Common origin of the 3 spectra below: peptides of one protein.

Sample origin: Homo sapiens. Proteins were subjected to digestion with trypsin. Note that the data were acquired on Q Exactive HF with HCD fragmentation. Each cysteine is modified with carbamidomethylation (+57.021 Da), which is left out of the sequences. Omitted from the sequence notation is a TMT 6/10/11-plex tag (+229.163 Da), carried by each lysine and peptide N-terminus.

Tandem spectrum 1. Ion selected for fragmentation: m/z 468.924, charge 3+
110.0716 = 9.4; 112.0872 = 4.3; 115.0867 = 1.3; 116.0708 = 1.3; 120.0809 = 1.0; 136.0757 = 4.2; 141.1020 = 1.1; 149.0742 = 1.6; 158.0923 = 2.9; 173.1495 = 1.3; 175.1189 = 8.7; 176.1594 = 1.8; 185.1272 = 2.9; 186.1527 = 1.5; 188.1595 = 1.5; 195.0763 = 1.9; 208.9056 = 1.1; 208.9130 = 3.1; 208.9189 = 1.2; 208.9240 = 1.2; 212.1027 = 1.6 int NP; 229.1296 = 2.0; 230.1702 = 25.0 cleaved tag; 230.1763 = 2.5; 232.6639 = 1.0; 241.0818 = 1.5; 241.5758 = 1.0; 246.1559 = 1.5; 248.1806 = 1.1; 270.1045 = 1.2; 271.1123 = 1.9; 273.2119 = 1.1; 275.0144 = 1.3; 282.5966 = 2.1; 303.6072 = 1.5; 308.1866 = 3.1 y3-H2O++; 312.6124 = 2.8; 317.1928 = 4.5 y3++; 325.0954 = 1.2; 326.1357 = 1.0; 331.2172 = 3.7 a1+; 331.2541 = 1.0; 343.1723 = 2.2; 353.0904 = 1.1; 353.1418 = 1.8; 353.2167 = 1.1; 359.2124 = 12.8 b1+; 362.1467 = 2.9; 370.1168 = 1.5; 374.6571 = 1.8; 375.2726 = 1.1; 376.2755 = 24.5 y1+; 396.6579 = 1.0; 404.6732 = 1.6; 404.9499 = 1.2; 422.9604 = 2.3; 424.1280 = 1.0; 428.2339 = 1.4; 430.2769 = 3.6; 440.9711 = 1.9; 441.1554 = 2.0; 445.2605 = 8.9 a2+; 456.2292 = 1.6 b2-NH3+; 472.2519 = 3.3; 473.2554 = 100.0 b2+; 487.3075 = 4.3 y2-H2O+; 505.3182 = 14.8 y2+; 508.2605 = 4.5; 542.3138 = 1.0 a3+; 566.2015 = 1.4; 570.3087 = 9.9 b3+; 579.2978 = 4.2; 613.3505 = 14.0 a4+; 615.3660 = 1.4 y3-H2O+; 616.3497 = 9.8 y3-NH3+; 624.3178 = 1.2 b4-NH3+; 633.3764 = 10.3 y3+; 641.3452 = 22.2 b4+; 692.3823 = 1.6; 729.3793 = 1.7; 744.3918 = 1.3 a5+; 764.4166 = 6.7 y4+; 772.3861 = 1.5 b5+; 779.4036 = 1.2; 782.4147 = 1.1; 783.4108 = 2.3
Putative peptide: ENPAMQEK
Confidence in the match: very strong
Could also be: none found

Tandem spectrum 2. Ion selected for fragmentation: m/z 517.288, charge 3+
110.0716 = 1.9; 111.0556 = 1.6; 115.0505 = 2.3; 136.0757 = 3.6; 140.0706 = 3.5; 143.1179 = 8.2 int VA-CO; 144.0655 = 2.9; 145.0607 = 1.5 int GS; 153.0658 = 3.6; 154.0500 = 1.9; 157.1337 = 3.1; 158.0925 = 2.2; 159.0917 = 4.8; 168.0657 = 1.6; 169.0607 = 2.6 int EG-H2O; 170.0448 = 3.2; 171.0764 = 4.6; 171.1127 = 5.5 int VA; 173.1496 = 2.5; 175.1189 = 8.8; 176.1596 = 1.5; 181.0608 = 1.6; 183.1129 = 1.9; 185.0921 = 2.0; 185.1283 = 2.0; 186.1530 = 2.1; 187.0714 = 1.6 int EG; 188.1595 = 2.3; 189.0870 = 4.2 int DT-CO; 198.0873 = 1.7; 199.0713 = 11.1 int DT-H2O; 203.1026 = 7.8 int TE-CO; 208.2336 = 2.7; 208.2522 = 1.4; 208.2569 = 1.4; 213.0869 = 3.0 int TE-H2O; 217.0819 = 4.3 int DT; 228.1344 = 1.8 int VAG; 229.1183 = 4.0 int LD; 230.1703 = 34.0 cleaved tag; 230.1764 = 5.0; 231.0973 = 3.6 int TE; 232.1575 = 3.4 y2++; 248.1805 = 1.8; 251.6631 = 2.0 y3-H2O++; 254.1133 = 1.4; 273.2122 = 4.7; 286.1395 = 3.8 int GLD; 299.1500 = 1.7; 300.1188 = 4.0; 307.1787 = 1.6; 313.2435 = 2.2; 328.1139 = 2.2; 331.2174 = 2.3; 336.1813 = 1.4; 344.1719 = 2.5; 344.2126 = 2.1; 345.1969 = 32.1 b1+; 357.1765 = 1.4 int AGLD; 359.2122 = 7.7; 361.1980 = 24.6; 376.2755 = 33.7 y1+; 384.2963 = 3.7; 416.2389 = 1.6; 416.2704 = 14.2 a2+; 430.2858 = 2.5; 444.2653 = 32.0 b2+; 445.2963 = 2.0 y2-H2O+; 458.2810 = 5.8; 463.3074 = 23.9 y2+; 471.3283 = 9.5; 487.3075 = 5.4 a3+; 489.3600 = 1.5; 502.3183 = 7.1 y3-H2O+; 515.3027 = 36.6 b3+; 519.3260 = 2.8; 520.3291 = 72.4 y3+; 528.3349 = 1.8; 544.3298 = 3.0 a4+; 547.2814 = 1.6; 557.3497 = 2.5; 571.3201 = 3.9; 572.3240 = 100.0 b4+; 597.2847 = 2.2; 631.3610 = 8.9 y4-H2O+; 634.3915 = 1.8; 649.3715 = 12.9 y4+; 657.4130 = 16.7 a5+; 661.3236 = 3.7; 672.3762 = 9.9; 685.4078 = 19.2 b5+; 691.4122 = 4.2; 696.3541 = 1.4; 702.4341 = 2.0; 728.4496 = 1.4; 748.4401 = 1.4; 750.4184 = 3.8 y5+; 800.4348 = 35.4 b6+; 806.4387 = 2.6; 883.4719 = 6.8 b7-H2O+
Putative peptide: DVAGLDTEGSK
Confidence in the match: very strong
Could also be: none found

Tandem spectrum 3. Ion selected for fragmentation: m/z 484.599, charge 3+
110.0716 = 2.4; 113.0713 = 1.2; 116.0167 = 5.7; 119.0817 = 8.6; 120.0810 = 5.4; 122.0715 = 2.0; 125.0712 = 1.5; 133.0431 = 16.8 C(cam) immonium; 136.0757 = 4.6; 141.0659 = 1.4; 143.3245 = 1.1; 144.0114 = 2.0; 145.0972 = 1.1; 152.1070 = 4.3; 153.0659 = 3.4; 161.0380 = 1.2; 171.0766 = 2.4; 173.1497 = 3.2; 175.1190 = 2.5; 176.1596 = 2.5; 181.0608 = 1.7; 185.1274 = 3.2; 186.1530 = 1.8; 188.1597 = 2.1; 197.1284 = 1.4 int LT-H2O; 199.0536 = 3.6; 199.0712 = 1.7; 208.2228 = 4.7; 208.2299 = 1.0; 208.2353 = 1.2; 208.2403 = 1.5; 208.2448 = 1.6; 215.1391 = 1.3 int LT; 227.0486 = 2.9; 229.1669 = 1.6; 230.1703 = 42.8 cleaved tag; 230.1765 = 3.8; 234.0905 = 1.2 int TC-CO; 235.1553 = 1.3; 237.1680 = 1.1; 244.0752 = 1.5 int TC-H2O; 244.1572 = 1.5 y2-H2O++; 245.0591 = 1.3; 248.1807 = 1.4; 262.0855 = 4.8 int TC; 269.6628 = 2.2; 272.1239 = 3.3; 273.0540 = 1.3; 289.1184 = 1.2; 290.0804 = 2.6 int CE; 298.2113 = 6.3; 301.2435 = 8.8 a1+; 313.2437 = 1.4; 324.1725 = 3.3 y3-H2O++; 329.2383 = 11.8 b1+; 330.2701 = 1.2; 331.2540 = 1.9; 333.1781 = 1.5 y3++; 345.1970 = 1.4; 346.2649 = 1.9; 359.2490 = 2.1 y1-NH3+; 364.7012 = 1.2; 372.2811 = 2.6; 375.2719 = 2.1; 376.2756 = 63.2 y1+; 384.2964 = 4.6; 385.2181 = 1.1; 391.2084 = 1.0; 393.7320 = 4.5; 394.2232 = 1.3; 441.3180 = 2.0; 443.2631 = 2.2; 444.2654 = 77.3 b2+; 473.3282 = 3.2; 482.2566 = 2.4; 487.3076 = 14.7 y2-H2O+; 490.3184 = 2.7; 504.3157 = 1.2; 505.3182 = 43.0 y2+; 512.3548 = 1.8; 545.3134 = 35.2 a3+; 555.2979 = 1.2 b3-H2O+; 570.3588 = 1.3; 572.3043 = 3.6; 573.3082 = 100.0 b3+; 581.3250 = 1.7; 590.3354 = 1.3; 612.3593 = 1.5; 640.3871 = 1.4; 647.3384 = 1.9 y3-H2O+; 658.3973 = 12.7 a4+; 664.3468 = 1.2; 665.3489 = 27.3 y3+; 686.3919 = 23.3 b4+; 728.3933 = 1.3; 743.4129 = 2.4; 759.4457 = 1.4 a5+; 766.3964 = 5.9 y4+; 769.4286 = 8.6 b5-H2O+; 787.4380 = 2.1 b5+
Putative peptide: VDELTCEK
Confidence in the match: very strong
Could also be: none found

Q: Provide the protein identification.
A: C-Jun-amino-terminal kinase-interacting protein 4 (SPAG9, O60271).

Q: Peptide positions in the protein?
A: VDELTCEK (438-445), ENPAMQEK (540-547), DVAGLDTEGSK (715-725).

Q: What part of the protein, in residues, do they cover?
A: 2% of the protein: 27 of 1321 residues.